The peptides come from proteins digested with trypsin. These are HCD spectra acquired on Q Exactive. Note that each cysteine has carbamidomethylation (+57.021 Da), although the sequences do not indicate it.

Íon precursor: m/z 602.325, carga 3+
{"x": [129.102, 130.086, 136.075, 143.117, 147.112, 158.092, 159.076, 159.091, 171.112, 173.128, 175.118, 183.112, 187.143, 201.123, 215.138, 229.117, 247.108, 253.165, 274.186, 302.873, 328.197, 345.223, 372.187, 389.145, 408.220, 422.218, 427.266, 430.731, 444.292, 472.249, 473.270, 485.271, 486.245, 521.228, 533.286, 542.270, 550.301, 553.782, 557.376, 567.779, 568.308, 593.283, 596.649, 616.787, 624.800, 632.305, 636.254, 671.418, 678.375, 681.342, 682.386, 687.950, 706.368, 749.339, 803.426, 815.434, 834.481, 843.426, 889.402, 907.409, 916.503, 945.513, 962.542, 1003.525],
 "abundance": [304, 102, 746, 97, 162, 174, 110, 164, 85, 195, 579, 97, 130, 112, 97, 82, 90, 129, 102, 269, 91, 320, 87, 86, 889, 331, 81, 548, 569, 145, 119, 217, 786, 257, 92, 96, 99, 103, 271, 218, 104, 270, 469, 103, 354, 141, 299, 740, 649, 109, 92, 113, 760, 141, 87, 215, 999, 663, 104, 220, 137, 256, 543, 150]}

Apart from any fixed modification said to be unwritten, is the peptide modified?
No modification to report.

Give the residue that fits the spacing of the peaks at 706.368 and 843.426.
The observed gap, 137.058, agrees with the residue mass of histidine (H), 137.059.

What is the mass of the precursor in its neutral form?
With 1.00728 as the proton mass, (m/z − 1.00728) × 3 = 1803.953 Da.

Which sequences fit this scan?
LRYCLHQYNIVGLR (0.99)

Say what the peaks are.
ion	m/z
y7	834.481
b7++	486.245
b5	706.368
imm. Y	136.075
y6	671.418
b6	843.426
a5	678.375
y1	175.118
y4	444.292
y8	962.542
prec-NH3+++	596.649
b9++	624.800
b6++	422.218
y3	345.223
y5	557.376
b4	593.283
y8-NH3	945.513
b8++	567.779
a6	815.434
y1-NH3	158.092
b2-NH3	253.165
b10++	681.342
y9++	550.301
internal GL-CO	143.117
internal LHQY	542.270
y3-NH3	328.197
internal GL	171.112
y4-NH3	427.266
Probably co-isolated: KGADIM(+15.99)YTGTLDCWR (3+), giving b4 372.187, b5 485.271, y3 521.228, b6 632.305, y4 636.254, y5 749.339, y7 907.409